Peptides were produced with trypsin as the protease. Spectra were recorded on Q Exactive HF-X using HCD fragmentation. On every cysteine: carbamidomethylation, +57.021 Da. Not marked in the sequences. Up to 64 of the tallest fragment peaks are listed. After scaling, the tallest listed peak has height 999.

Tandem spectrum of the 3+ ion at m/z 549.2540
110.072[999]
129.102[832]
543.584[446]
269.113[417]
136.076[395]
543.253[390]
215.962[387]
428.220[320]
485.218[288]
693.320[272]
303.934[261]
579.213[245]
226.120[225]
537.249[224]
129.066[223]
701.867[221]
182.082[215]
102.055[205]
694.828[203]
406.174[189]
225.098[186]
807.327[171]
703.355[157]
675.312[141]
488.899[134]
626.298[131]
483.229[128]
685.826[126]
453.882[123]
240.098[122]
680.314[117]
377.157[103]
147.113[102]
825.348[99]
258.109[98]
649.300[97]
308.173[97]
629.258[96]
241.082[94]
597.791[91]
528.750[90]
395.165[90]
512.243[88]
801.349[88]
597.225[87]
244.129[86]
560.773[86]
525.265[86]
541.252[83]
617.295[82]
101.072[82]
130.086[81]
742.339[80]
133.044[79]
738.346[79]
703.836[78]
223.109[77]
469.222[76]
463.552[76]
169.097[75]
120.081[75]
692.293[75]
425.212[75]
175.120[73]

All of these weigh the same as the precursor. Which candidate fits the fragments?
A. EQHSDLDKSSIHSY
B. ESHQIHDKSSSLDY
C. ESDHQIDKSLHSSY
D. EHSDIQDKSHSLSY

Answer: A (EQHSDLDKSSIHSY). b and y ions matched in the spectrum: 11 for A, 1 for B, 6 for C and 5 for D.

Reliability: secure, 99%
Assignments: Q immonium 101.072 | a1 102.055 | H immonium 110.072 | Y immonium 136.076 | y1 182.082 | internal-HS 225.098 | b2-H2O 240.098 | b2-NH3 241.082 | internal-DK 244.129 | b2 258.109 | y2 269.113 | b3-H2O 377.157 | b3 395.165 | y3 406.174 | internal-SSIH 425.212 | y12 3+ 463.552 | y9 2+ 525.265 | precursor-H2O 3+ 543.253 | precursor-NH3 3+ 543.584 | b5-H2O 579.213 | b5 597.225 | y11-H2O 2+ 617.295 | y11 2+ 626.298 | y6-H2O 675.312 | b12-H2O 2+ 680.314 | y12-H2O 2+ 685.826 | b6-H2O 692.293 | y6 693.320 | y12 2+ 694.828 | b7-H2O 807.327 | b7 825.348